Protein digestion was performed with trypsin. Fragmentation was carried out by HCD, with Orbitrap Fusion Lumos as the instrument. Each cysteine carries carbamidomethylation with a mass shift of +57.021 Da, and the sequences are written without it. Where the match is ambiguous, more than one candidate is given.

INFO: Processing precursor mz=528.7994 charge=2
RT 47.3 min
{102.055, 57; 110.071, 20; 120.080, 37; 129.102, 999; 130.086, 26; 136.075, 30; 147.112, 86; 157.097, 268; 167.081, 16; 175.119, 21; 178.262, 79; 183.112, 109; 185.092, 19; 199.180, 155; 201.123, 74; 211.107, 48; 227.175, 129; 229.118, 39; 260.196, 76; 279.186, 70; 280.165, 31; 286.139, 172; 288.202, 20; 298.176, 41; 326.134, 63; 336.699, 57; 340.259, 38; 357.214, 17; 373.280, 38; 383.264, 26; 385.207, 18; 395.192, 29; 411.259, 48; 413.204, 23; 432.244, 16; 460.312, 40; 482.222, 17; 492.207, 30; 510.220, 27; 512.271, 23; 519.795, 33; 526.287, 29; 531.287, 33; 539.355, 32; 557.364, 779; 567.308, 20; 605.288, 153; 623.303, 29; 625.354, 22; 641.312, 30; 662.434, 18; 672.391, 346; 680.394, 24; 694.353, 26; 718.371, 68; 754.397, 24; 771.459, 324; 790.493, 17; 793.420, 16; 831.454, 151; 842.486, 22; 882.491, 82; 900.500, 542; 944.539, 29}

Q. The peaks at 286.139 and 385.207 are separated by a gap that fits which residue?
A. Gap of 99.068 observed, consistent with residue mass 99.068 for valine (V).

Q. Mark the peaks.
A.
147.112  y1 +K
260.196  y2 +I
373.280  y3 +L
460.312  y4 +S
557.364  y5 +P
279.186  y5^2+
672.391  y6 +D
336.699  y6^2+
771.459  y7 +V
900.500  y8 +E
157.097  b2 +GV
286.139  b3 +E
385.207  b4 +V
130.086  y1-17
539.355  y5-18
882.491  y8-18
482.222  b5-18
129.102  a2
357.214  a4
519.795  parent-18^2+
167.081  int. PS-18
183.112  int. SL-18
185.092  int. PS
199.180  int. LI-28
201.123  int. SL
211.107  int. VE-18
227.175  int. LI
229.118  int. VE
280.165  int. PSL-18
298.176  int. PSL
411.259  int. PSLI
413.204  int. DPSL
102.055  imm. E

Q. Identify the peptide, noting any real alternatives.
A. GVEVDPSLIK - very strong, 99%

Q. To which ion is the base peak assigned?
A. The peak at m/z 129.102 is the ion a2, which here means the first 2 residues (GV), charge 1+, minus CO.